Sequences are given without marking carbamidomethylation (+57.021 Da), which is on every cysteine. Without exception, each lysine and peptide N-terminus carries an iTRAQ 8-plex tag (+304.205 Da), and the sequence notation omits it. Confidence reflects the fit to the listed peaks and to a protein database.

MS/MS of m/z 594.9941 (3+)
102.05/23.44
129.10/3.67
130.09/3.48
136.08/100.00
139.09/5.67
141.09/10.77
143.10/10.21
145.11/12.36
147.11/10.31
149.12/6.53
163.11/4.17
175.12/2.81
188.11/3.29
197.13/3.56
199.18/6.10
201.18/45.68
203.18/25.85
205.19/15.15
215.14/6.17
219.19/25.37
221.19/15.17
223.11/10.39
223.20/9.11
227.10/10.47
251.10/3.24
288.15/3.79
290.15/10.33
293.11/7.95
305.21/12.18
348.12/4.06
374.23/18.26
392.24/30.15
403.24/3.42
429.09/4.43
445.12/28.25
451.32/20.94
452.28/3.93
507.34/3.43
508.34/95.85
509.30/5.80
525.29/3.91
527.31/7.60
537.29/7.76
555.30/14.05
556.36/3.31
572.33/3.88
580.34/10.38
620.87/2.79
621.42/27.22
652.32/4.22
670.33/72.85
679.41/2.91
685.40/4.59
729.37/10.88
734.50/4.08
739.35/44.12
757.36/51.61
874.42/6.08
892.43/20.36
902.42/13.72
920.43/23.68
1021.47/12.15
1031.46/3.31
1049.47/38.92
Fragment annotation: [(451.32, "y1+ +K"), (508.34, "y2+ +G"), (621.42, "y3+ +L"), (734.50, "y4+ +I"), (392.24, "b1+ +S"), (555.30, "b2+ +Y"), (670.33, "b3+ +D"), (757.36, "b4+ +S"), (920.43, "b5+ +Y"), (1049.47, "b6+ +E"), (537.29, "b2-H2O+"), (652.32, "b3-H2O+"), (739.35, "b4-H2O+"), (902.42, "b5-H2O+"), (1031.46, "b6-H2O+"), (527.31, "a2+"), (729.37, "a4+"), (892.43, "a5+"), (1021.47, "a6+"), (223.11, "internal-SY-CO"), (251.10, "internal-SY"), (293.11, "internal-YE"), (102.05, "imm(E)"), (136.08, "imm(Y)"), (305.21, "intact tag")]
Proposed sequence: SYDSYEILGK (99%)
Elemental formula: C67[13C]14H127N17[15N]2O25 | Monoisotopic mass: 1781.9661 Da | Intensity explained: 65% | Bond coverage: 9 of 9

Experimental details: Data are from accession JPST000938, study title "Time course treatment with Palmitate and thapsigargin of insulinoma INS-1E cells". The sample under study is from Rattus rattus. Sample details: material: INS-1E insulinoma cells; strain: INS-1E. The protein sample was treated with trypsin for digestion. Instrument used: LTQ Orbitrap Velos. Fragmentation used: HCD.